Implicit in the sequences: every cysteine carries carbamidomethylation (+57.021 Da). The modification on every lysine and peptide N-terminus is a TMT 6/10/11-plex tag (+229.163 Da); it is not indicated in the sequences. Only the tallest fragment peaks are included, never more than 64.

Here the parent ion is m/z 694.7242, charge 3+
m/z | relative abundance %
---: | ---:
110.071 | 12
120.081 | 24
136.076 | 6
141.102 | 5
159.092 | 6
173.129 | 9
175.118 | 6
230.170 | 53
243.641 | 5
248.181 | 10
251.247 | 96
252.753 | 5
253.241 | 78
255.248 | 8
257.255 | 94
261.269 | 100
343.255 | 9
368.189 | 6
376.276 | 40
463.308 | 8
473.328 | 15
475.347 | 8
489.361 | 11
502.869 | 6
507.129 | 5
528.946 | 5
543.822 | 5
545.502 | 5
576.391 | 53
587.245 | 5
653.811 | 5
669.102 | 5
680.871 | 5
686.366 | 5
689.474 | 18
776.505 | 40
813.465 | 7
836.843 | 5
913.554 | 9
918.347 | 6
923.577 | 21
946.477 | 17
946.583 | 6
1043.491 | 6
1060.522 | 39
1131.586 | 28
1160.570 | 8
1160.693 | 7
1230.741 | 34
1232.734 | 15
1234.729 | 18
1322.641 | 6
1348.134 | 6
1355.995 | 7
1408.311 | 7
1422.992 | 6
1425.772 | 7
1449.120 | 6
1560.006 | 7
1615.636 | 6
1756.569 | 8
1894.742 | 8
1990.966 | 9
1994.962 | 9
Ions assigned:
m/z 376.28: y1
m/z 489.36: y2
m/z 576.39: y3
m/z 689.47: y4
m/z 776.51: y5
m/z 923.58: y6
m/z 946.48: b6
m/z 1060.52: b7
m/z 686.37: b4-NH3
m/z 1043.49: b7-NH3
m/z 120.08: imm F
m/z 230.17: tag ion
Top candidate: RSETQDNVFSLSLK [near certain]
Mods: only the fixed ones | Chemical formula: C85[13C]8H154N22[15N]2O29 | Theoretical neutral mass: 2081.1523 Da | Error: -0.7 ppm | Share of listed intensity explained: 30% | Backbone bonds with an ion: 8 of 13 | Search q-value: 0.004 | From protein: SH2 domain-containing protein (MGAL_10B028319, A0A8B6ETC0) | Residues: 510-523 | Organism: Mytilus galloprovincialis | Measured neutral mass: 2081.151 Da | Order taken from the database: R1-D6

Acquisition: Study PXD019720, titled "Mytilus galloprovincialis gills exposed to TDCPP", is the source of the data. Source organism: Mytilus galloprovincialis. Conditions of this sample: run type: fraction series; material: gills; mixed conditions: control, solvent control (acetone) and TDCPP 10 µg/L at 7 and 28 days; extract: high pH reversed-phase peptide fraction; fraction: fraction 6. Digestion protease: trypsin. The spectra were recorded on LTQ Orbitrap Elite.